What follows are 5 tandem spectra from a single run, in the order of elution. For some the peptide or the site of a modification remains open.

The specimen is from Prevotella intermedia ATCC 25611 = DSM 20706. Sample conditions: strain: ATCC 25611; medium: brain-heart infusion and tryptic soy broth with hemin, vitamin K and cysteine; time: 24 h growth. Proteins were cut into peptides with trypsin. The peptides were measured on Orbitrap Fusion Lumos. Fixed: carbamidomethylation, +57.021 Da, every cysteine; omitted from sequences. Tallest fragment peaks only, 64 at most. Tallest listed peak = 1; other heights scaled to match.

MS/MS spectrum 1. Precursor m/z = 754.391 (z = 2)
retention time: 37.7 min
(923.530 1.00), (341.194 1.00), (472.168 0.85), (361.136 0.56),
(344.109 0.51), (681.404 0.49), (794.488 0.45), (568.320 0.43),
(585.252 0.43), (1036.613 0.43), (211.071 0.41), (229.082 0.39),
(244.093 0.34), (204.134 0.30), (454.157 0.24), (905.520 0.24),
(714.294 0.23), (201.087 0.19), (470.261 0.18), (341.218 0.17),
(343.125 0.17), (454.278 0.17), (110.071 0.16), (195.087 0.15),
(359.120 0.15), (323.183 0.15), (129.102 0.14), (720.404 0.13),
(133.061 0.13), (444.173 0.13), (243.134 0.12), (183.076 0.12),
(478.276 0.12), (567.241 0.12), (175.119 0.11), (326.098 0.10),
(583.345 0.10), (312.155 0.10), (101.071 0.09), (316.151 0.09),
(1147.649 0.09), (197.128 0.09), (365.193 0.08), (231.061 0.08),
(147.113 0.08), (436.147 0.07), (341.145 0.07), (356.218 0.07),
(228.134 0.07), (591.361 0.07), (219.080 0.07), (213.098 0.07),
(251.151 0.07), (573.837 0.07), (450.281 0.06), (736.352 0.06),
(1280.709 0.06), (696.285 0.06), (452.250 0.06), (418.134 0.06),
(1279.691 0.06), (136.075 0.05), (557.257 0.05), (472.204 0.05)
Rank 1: (+42.01)-ADDQIEIINIHGK (prob. 85%)
Elemental formula: C65H106N18O23
Observed mass: 1506.767 Da
Fragment annotation:
(923.530 1.00) [y(8)], (341.194 1.00) [y(3)], (472.168 0.85) [b(4)], (361.136 0.56) [unassigned],
(344.109 0.51) [b(3)], (681.404 0.49) [y(6)], (794.488 0.45) [y(7)], (568.320 0.43) [y(5)],
(585.252 0.43) [b(5)], (1036.613 0.43) [y(9)], (211.071 0.41) [b(2)-H2O], (229.082 0.39) [b(2)],
(244.093 0.34) [int. DQ], (204.134 0.30) [y(2)], (454.157 0.24) [b(4)-H2O], (905.520 0.24) [y(8)-H2O],
(714.294 0.23) [b(6)], (201.087 0.19) [a(2)], (470.261 0.18) [int. EIIN], (341.218 0.17) [int. IIN],
(343.125 0.17) [unassigned], (454.278 0.17) [y(4)], (110.071 0.16) [immonium H], (195.087 0.15) [int. HG],
(359.120 0.15) [int. DDQ], (323.183 0.15) [y(3)-H2O], (129.102 0.14) [y(1)-H2O], (720.404 0.13) [unassigned],
(133.061 0.13) [unassigned], (444.173 0.13) [a(4)], (243.134 0.12) [int. IE], (183.076 0.12) [unassigned],
(478.276 0.12) [int. INIH], (567.241 0.12) [b(5)-H2O], (175.119 0.11) [unassigned], (326.098 0.10) [b(3)-H2O],
(583.345 0.10) [unassigned], (312.155 0.10) [unassigned], (101.071 0.09) [immonium Q], (316.151 0.09) [unassigned],
(1147.649 0.09) [y(10)-NH3], (197.128 0.09) [unassigned], (365.193 0.08) [int. NIH], (231.061 0.08) [int. DD],
(147.113 0.08) [y(1)], (436.147 0.07) [unassigned], (341.145 0.07) [unassigned], (356.218 0.07) [int. IEI],
(228.134 0.07) [int. IN], (591.361 0.07) [unassigned], (219.080 0.07) [unassigned], (213.098 0.07) [unassigned],
(251.151 0.07) [int. IH], (573.837 0.07) [y(10)-H2O^2], (450.281 0.06) [unassigned], (736.352 0.06) [unassigned],
(1280.709 0.06) [unassigned], (696.285 0.06) [b(6)-H2O], (452.250 0.06) [unassigned], (418.134 0.06) [unassigned],
(1279.691 0.06) [y(11)], (136.075 0.05) [unassigned], (557.257 0.05) [a(5)], (472.204 0.05) [int. DDQI]

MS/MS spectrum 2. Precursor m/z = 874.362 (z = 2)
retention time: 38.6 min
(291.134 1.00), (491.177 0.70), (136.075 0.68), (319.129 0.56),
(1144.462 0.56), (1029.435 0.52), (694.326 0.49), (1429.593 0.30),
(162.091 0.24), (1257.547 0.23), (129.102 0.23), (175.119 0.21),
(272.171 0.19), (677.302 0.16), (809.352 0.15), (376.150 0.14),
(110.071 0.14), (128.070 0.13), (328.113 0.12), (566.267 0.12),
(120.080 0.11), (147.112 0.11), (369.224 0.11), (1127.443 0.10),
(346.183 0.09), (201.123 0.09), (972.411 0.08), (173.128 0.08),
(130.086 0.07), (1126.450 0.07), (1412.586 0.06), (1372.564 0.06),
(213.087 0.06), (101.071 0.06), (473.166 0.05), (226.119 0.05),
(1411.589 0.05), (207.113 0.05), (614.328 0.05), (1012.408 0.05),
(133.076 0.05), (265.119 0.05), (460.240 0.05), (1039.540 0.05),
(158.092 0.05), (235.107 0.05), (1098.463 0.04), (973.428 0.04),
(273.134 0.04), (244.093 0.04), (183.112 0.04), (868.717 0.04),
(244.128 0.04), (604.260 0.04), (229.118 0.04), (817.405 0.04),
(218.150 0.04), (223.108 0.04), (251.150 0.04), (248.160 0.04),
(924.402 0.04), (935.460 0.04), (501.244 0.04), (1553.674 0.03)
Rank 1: (+26.02)-YEGDLDGYDQGYGNR (prob. 80%)
Observed mass: 1746.709 Da
Fragment annotation:
(291.134 1.00) [a(2)], (491.177 0.70) [b(4)], (136.075 0.68) [immonium Y], (319.129 0.56) [b(2)],
(1144.462 0.56) [y(10)], (1029.435 0.52) [y(9)], (694.326 0.49) [y(6)], (1429.593 0.30) [y(13)],
(162.091 0.24) [a(1)], (1257.547 0.23) [y(11)], (129.102 0.23) [unassigned], (175.119 0.21) [y(1)],
(272.171 0.19) [unassigned], (677.302 0.16) [y(6)-NH3], (809.352 0.15) [y(7)], (376.150 0.14) [b(3)],
(110.071 0.14) [unassigned], (128.070 0.13) [unassigned], (328.113 0.12) [unassigned], (566.267 0.12) [y(5)],
(120.080 0.11) [unassigned], (147.112 0.11) [unassigned], (369.224 0.11) [unassigned], (1127.443 0.10) [y(10)-NH3],
(346.183 0.09) [y(3)], (201.123 0.09) [int. DL-CO], (972.411 0.08) [y(8)], (173.128 0.08) [unassigned],
(130.086 0.07) [unassigned], (1126.450 0.07) [y(10)-H2O], (1412.586 0.06) [y(13)-H2O M+1], (1372.564 0.06) [y(12)],
(213.087 0.06) [unassigned], (101.071 0.06) [immonium Q], (473.166 0.05) [b(4)-H2O], (226.119 0.05) [unassigned],
(1411.589 0.05) [y(13)-H2O], (207.113 0.05) [unassigned], (614.328 0.05) [unassigned], (1012.408 0.05) [y(9)-NH3],
(133.076 0.05) [unassigned], (265.119 0.05) [unassigned], (460.240 0.05) [unassigned], (1039.540 0.05) [unassigned],
(158.092 0.05) [y(1)-NH3], (235.107 0.05) [unassigned], (1098.463 0.04) [unassigned], (973.428 0.04) [unassigned],
(273.134 0.04) [unassigned], (244.093 0.04) [int. DQ], (183.112 0.04) [unassigned], (868.717 0.04) [unassigned],
(244.128 0.04) [unassigned], (604.260 0.04) [b(5)], (229.118 0.04) [int. DL], (817.405 0.04) [unassigned],
(218.150 0.04) [unassigned], (223.108 0.04) [unassigned], (251.150 0.04) [unassigned], (248.160 0.04) [unassigned],
(924.402 0.04) [unassigned], (935.460 0.04) [unassigned], (501.244 0.04) [unassigned], (1553.674 0.03) [unassigned]

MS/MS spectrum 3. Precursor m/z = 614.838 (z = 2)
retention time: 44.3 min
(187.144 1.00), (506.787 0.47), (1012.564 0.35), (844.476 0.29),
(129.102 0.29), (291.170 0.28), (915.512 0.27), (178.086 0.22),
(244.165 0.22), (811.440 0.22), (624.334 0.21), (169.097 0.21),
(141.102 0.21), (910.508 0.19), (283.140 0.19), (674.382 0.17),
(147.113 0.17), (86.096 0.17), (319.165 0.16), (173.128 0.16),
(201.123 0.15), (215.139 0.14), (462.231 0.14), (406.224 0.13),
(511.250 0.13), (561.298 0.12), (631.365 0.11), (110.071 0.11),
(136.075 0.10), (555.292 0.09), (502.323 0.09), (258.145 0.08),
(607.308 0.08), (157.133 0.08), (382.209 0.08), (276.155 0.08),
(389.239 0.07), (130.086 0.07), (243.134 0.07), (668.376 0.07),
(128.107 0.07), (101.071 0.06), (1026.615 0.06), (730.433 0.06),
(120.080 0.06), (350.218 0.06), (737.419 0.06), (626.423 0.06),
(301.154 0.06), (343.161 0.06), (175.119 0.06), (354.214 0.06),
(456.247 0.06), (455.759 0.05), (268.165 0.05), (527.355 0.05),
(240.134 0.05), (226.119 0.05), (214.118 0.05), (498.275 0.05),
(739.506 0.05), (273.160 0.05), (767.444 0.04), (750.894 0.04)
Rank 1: (+42.01)-YIVHLVSNNK (prob. 70%)
Observed mass: 1227.661 Da
Fragment annotation:
(187.144 1.00) [unassigned], (506.787 0.47) [unassigned], (1012.564 0.35) [unassigned], (844.476 0.29) [unassigned],
(129.102 0.29) [y(1)-H2O], (291.170 0.28) [a(2)], (915.512 0.27) [unassigned], (178.086 0.22) [a(1)],
(244.165 0.22) [unassigned], (811.440 0.22) [y(7)], (624.334 0.21) [unassigned], (169.097 0.21) [unassigned],
(141.102 0.21) [unassigned], (910.508 0.19) [y(8)], (283.140 0.19) [unassigned], (674.382 0.17) [y(6)],
(147.113 0.17) [y(1)], (86.096 0.17) [immonium L/I], (319.165 0.16) [b(2)], (173.128 0.16) [unassigned],
(201.123 0.15) [unassigned], (215.139 0.14) [unassigned], (462.231 0.14) [y(4)], (406.224 0.13) [y(7)^2],
(511.250 0.13) [unassigned], (561.298 0.12) [y(5)], (631.365 0.11) [unassigned], (110.071 0.11) [immonium H],
(136.075 0.10) [immonium Y], (555.292 0.09) [b(4)], (502.323 0.09) [unassigned], (258.145 0.08) [unassigned],
(607.308 0.08) [unassigned], (157.133 0.08) [unassigned], (382.209 0.08) [unassigned], (276.155 0.08) [unassigned],
(389.239 0.07) [unassigned], (130.086 0.07) [y(1)-NH3], (243.134 0.07) [unassigned], (668.376 0.07) [b(5)],
(128.107 0.07) [unassigned], (101.071 0.06) [unassigned], (1026.615 0.06) [unassigned], (730.433 0.06) [unassigned],
(120.080 0.06) [unassigned], (350.218 0.06) [int. IVH], (737.419 0.06) [unassigned], (626.423 0.06) [unassigned],
(301.154 0.06) [b(2)-H2O], (343.161 0.06) [unassigned], (175.119 0.06) [unassigned], (354.214 0.06) [unassigned],
(456.247 0.06) [unassigned], (455.759 0.05) [y(8)^2], (268.165 0.05) [unassigned], (527.355 0.05) [unassigned],
(240.134 0.05) [unassigned], (226.119 0.05) [unassigned], (214.118 0.05) [unassigned], (498.275 0.05) [unassigned],
(739.506 0.05) [unassigned], (273.160 0.05) [unassigned], (767.444 0.04) [b(6)], (750.894 0.04) [unassigned]

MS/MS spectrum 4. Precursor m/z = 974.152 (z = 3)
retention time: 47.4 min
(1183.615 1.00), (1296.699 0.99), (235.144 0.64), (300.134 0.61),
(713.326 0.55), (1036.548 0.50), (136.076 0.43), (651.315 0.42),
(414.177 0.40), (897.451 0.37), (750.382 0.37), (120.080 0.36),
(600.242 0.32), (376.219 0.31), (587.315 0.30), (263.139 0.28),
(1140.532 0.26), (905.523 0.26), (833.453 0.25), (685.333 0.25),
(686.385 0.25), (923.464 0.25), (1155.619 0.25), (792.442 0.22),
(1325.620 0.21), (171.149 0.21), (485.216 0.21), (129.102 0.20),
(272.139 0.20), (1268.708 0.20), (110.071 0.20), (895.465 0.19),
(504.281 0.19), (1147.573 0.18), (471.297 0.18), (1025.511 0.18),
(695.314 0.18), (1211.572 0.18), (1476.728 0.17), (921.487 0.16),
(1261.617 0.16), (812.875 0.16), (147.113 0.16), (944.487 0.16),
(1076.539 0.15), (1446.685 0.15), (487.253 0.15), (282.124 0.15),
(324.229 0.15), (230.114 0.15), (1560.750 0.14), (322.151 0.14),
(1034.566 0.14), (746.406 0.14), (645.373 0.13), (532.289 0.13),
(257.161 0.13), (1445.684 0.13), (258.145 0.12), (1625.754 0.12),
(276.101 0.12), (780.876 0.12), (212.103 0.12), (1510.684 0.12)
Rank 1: YVEPSHPILFLPWNADQFVM(+31.99)QTQK (prob. 20%); else YVEPSHPILFLPW(+31.99)NADQFVMQTQK (prob. 20%)
Observed mass: 2919.434 Da
Fragment annotation, taking the likeliest candidate:
(1183.615 1.00) [b(10)], (1296.699 0.99) [b(11)], (235.144 0.64) [a(2)], (300.134 0.61) [unassigned],
(713.326 0.55) [b(6)], (1036.548 0.50) [b(9)], (136.076 0.43) [immonium Y], (651.315 0.42) [unassigned],
(414.177 0.40) [unassigned], (897.451 0.37) [unassigned], (750.382 0.37) [unassigned], (120.080 0.36) [immonium F],
(600.242 0.32) [unassigned], (376.219 0.31) [y(3)], (587.315 0.30) [unassigned], (263.139 0.28) [b(2)],
(1140.532 0.26) [unassigned], (905.523 0.26) [unassigned], (833.453 0.25) [unassigned], (685.333 0.25) [a(6)],
(686.385 0.25) [unassigned], (923.464 0.25) [b(8)], (1155.619 0.25) [a(10)], (792.442 0.22) [unassigned],
(1325.620 0.21) [unassigned], (171.149 0.21) [unassigned], (485.216 0.21) [unassigned], (129.102 0.20) [y(1)-H2O],
(272.139 0.20) [unassigned], (1268.708 0.20) [a(11)], (110.071 0.20) [immonium H], (895.465 0.19) [a(8)],
(504.281 0.19) [y(4)], (1147.573 0.18) [unassigned], (471.297 0.18) [int. PILF], (1025.511 0.18) [unassigned],
(695.314 0.18) [b(6)-H2O], (1211.572 0.18) [unassigned], (1476.728 0.17) [unassigned], (921.487 0.16) [unassigned],
(1261.617 0.16) [unassigned], (812.875 0.16) [y(13)^2], (147.113 0.16) [y(1)], (944.487 0.16) [unassigned],
(1076.539 0.15) [unassigned], (1446.685 0.15) [unassigned], (487.253 0.15) [y(4)-NH3], (282.124 0.15) [unassigned],
(324.229 0.15) [int. PIL], (230.114 0.15) [int. QT], (1560.750 0.14) [unassigned], (322.151 0.14) [int. PSH],
(1034.566 0.14) [unassigned], (746.406 0.14) [unassigned], (645.373 0.13) [int. PSHPIL], (532.289 0.13) [int. PSHPI],
(257.161 0.13) [y(2)-H2O], (1445.684 0.13) [unassigned], (258.145 0.12) [y(2)-NH3], (1625.754 0.12) [unassigned],
(276.101 0.12) [unassigned], (780.876 0.12) [unassigned], (212.103 0.12) [int. QT-H2O], (1510.684 0.12) [unassigned]

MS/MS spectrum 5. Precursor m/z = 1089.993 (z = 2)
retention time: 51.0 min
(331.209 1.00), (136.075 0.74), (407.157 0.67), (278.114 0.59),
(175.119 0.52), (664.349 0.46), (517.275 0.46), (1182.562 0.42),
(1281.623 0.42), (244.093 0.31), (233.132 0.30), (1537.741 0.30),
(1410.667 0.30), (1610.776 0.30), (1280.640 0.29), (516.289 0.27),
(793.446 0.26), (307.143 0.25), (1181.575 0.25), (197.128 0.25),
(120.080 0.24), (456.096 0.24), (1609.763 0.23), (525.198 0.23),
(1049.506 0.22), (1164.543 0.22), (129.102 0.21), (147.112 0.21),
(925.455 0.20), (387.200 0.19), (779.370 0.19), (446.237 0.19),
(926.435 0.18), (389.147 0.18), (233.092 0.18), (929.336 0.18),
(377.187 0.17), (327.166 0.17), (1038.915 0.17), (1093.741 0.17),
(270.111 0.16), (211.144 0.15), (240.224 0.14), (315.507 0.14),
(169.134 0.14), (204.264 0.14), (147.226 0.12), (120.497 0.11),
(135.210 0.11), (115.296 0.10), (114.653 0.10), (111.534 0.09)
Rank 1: YNEYAQEVQQFFDAN(+0.98)GVR (prob. 98%)
Elemental formula: C97H135N25O33
Observed mass: 2177.971 Da
Fragment annotation:
(331.209 1.00) [y(3)], (136.075 0.74) [immonium Y], (407.157 0.67) [b(3)], (278.114 0.59) [b(2)],
(175.119 0.52) [y(1)], (664.349 0.46) [unassigned], (517.275 0.46) [y(5)], (1182.562 0.42) [y(10)],
(1281.623 0.42) [y(11)], (244.093 0.31) [int. NE], (233.132 0.30) [unassigned], (1537.741 0.30) [unassigned],
(1410.667 0.30) [y(12)], (1610.776 0.30) [y(14) M+1], (1280.640 0.29) [unassigned], (516.289 0.27) [unassigned],
(793.446 0.26) [unassigned], (307.143 0.25) [unassigned], (1181.575 0.25) [unassigned], (197.128 0.25) [unassigned],
(120.080 0.24) [immonium F], (456.096 0.24) [unassigned], (1609.763 0.23) [y(14)], (525.198 0.23) [unassigned],
(1049.506 0.22) [unassigned], (1164.543 0.22) [y(10)-H2O], (129.102 0.21) [unassigned], (147.112 0.21) [unassigned],
(925.455 0.20) [unassigned], (387.200 0.19) [unassigned], (779.370 0.19) [y(7)], (446.237 0.19) [y(4)],
(926.435 0.18) [y(8)], (389.147 0.18) [b(3)-H2O], (233.092 0.18) [unassigned], (929.336 0.18) [unassigned],
(377.187 0.17) [unassigned], (327.166 0.17) [unassigned], (1038.915 0.17) [unassigned], (1093.741 0.17) [unassigned],
(270.111 0.16) [unassigned], (211.144 0.15) [unassigned], (240.224 0.14) [unassigned], (315.507 0.14) [unassigned],
(169.134 0.14) [unassigned], (204.264 0.14) [unassigned], (147.226 0.12) [unassigned], (120.497 0.11) [unassigned],
(135.210 0.11) [unassigned], (115.296 0.10) [unassigned], (114.653 0.10) [unassigned], (111.534 0.09) [unassigned]